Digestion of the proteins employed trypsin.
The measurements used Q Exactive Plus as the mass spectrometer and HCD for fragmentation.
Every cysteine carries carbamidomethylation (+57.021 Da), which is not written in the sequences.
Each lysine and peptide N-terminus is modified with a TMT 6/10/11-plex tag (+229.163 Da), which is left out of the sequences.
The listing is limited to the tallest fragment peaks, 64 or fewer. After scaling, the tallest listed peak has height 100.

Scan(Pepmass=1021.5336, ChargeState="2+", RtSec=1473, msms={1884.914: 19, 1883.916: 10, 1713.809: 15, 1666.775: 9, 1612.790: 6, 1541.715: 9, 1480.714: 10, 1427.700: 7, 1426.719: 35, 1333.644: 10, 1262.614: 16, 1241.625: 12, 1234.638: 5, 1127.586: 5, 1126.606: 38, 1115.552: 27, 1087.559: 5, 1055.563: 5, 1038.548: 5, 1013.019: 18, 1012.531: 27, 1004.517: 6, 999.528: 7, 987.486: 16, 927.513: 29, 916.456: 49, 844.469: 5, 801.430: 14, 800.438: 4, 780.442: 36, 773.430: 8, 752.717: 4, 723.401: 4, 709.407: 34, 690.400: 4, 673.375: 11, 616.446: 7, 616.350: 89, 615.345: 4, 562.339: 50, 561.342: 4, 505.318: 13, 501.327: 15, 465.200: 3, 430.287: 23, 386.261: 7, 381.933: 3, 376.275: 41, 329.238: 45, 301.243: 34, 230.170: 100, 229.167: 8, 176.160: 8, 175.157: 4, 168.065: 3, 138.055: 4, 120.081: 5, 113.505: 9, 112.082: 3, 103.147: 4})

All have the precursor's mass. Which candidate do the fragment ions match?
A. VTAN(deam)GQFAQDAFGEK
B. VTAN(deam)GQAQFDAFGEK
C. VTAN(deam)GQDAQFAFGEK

C: VTAN(deam)GQDAQFAFGEK.

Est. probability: 99%
What each peak is: 120.081 = Imm-F, 230.170 = tag ion, 301.243 = a1, 329.238 = b1, 376.275 = y1, 430.287 = b2, 501.327 = b3, 505.318 = y2, 562.339 = y3, 616.350 = b4, 673.375 = b5, 709.407 = y4, 773.430 = a6, 780.442 = y5, 801.430 = b6, 916.456 = b7, 927.513 = y6, 987.486 = b8, 1012.531 = prec-H2O++, 1013.019 = prec-NH3++, 1038.548 = y7-NH3, 1055.563 = y7, 1087.559 = a9, 1115.552 = b9, 1126.606 = y8, 1241.625 = y9, 1262.614 = b10, 1333.644 = b11, 1426.719 = y11, 1480.714 = b12, 1541.715 = y12, 1612.790 = y13, 1666.775 = b14, 1713.809 = y14